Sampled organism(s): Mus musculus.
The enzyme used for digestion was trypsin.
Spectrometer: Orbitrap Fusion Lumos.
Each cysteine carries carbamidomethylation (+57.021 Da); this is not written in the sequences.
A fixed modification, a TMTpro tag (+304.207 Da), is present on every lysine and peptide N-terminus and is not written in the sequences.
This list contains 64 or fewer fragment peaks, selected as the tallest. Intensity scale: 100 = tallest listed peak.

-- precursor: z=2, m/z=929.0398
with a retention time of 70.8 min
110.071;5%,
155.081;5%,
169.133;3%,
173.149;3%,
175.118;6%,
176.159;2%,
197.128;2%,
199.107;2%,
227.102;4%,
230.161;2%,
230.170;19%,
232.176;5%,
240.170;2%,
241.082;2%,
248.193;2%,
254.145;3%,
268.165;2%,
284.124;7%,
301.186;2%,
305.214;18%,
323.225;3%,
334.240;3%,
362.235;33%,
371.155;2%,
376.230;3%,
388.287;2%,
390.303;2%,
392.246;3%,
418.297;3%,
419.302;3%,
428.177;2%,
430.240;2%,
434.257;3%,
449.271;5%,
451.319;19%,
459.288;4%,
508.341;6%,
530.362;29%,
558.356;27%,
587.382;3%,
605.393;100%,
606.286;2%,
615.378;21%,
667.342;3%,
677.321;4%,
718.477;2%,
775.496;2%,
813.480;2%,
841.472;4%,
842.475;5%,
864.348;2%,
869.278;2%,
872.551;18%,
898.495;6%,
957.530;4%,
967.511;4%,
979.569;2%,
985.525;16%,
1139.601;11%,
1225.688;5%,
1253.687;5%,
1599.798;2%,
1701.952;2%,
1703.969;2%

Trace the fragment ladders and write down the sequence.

Precursor record: m/z 929.0398 | charge 2+ | neutral mass 1856.065 Da.

y ions in order from the C-terminus, measured from water plus a proton (19.018):
y1 451.319: +432.301 = K(+304.21)
y2 508.341: +57.022 = G
y3 605.393: +97.052 = P
y4 718.477: +113.084 = L/I
y5 775.496: +57.019 = G
y6 872.551: +97.055 = P
MH+ - last y ion: 984.52 = residues left unassigned

In the b series, reading runs from the N-terminus and begins at a proton (1.007):
b1 362.235: +361.228 = G with the terminal +304.21
b2 459.288: +97.053 = P
b3 558.356: +99.068 = V
b4 615.378: +57.022 = G
b6 841.472: +226.094 = a gap that fits E + P (order open)
b7 898.495: +57.023 = G
b8 985.525: +87.030 = S
b10 1139.601: +154.076 = a gap that fits G + P (order open)

Result: GPVG{226.094}GSPGLPGK, incomplete where a mass is shown. I and L are not distinguished.

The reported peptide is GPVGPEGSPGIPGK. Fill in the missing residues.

226.094 Da is PE, whose residues add up to 226.095.
Calculated mass 1856.065 Da; observed 1856.065 Da.

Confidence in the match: confident
Ions assigned: 155.081 -> int(GP), 169.133 -> int(PV-CO), 197.128 -> int(PV), 199.107 -> int(PE-CO), 227.102 -> int(PE), 268.165 -> int(PGI), 284.124 -> int(GPE), 305.214 -> tag ion, 334.240 -> a1, 362.235 -> b1, 371.155 -> int(PEGS), 451.319 -> y1, 459.288 -> b2, 508.341 -> y2, 530.362 -> a3, 558.356 -> b3, 587.382 -> y3-H2O, 605.393 -> y3, 615.378 -> b4, 718.477 -> y4, 775.496 -> y5, 813.480 -> a6, 841.472 -> b6, 872.551 -> y6, 898.495 -> b7, 957.530 -> a8, 967.511 -> b8-H2O, 985.525 -> b8, 1139.601 -> b10